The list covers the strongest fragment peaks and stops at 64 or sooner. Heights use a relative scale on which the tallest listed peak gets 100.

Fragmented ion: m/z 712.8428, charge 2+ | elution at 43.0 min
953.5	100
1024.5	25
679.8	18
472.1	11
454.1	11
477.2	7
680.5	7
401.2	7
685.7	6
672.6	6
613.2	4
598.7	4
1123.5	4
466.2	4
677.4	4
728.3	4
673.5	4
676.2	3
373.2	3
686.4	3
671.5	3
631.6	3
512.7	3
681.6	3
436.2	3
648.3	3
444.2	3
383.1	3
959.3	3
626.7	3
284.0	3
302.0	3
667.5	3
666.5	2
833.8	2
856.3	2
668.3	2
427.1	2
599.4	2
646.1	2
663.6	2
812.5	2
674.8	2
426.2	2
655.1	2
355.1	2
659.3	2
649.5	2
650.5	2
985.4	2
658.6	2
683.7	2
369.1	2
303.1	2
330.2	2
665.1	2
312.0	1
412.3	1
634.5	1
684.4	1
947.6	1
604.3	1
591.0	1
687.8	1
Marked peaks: 953.5 -> y7, 1024.5 -> y8, 472.1 -> b5, 454.1 -> b5-H2O, 477.2 -> y7++, 401.2 -> b4, 613.2 -> y4, 1123.5 -> y9, 466.2 -> y3, 677.4 -> y11++, 728.3 -> y5, 373.2 -> a4, 512.7 -> y8++, 444.2 -> a5, 383.1 -> b4-H2O, 959.3 -> b9, 284.0 -> b3-H2O, 302.0 -> b3, 856.3 -> y6, 812.5 -> b8
Putative peptide: ATEVAPQDFYQR, confident
Precursor error: -1.5 ppm
Explained intensity: 62%
Backbone bonds with an ion: 8 of 11
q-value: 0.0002
Protein's organism: Mus musculus
Observed mass: 1423.671 Da
Stretches of unproven order: T2-E3, Y10-R12

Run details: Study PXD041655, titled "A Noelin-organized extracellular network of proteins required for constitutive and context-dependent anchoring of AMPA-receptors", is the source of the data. The study covers Mus musculus and Rattus norvegicus. Proteins were cut into peptides with trypsin. Acquired with CID fragmentation. Expect fragment mass errors of up to 0.5 m/z.